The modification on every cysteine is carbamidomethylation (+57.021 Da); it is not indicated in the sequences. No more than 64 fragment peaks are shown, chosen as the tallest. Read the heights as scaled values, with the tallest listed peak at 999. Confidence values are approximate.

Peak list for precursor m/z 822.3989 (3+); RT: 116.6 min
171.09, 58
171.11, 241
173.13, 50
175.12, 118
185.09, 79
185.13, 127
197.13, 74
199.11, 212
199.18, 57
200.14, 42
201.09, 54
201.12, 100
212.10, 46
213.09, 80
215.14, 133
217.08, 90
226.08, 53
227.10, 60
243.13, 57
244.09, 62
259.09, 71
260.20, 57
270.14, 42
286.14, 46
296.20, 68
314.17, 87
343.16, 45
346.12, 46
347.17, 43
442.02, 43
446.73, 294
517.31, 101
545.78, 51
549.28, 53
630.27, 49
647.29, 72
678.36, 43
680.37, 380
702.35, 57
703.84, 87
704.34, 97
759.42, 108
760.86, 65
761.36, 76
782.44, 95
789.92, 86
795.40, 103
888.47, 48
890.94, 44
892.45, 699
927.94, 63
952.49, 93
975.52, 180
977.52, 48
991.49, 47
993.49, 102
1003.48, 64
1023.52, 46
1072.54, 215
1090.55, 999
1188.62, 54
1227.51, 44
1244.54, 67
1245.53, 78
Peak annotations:
GL internal	171.11
SL-CO internal	173.13
y1	175.12
PD-CO internal	185.09
LT-H2O internal	197.13
PT internal	199.11
SL internal	201.12
PD internal	213.09
LT internal	215.14
LE internal	243.13
b3-H2O	244.09
y8 2+	446.73
y5	517.31
y10 2+	545.78
b7-NH3	630.27
b7	647.29
y6	680.37
y7	795.40
y8	892.45
y9	993.49
y10-H2O	1072.54
y10	1090.55
b13-H2O	1244.54
b13-NH3	1245.53
Potential peptides: {"SSSTGNLLENDGSLPTPDYGLTAR": 0.90}
PTMs: none | Chemical formula: C103H165N29O41 | Explained intensity: 63% | Bond coverage: 8 of 23 | Protein: BAR/IMD domain-containing adapter protein 2 (BAIAP2, A0A671Z0D5) | Measured neutral mass: 2464.175 Da

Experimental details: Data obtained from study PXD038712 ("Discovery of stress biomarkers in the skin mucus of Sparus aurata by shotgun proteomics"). The sample comes from Sparus aurata. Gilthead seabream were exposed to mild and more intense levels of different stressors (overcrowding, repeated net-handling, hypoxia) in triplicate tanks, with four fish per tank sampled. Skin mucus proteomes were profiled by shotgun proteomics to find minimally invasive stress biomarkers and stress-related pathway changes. Conditions of this sample: material: skin mucus; treatment: hypoxia. The peptides come from proteins digested with trypsin. The mass spectrometer used for acquisition was Q Exactive.